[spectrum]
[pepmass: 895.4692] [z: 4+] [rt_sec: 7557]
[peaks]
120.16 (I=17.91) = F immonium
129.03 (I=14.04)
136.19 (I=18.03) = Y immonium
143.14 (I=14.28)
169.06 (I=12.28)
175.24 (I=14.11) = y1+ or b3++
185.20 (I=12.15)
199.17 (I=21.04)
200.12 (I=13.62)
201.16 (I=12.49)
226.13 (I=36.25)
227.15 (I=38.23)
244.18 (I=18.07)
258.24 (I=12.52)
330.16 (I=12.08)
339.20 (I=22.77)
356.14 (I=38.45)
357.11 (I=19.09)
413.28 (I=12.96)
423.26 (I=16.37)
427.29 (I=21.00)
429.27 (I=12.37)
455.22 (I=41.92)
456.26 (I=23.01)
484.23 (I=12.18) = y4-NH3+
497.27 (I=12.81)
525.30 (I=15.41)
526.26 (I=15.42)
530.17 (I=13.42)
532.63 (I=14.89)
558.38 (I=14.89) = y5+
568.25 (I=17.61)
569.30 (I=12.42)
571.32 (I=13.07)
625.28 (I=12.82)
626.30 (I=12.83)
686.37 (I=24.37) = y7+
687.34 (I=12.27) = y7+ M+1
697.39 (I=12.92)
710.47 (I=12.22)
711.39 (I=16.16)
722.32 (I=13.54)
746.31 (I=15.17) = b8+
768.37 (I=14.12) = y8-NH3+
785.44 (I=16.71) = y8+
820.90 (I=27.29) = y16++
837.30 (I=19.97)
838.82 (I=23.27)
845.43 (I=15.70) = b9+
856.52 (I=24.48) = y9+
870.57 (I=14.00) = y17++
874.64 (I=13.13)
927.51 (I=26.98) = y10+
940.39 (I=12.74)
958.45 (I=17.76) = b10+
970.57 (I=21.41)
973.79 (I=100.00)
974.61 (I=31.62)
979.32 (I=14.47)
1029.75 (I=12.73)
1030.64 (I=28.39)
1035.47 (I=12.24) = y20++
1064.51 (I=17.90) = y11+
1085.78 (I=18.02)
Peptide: QYGPAASAVILPQLTSQNVTFDNVHAAVGAGVQVR (good)
Modified residues: none; Chemical formula: C158H252N46O49; Mass error: -4.6 ppm; Cleavages seen: 12 of 34; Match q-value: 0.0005; Precursor neutral mass: 3577.848 Da

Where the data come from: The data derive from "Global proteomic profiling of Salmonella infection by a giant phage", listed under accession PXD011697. The sample: organism: Salmonella enterica serovar Typhimurium; material: cells; medium: M9CA medium with glucose. Peptides were produced with trypsin as the protease. Note that the instrument was Orbitrap Fusion Lumos. The fragment scans are low resolution (about ±0.5 m/z).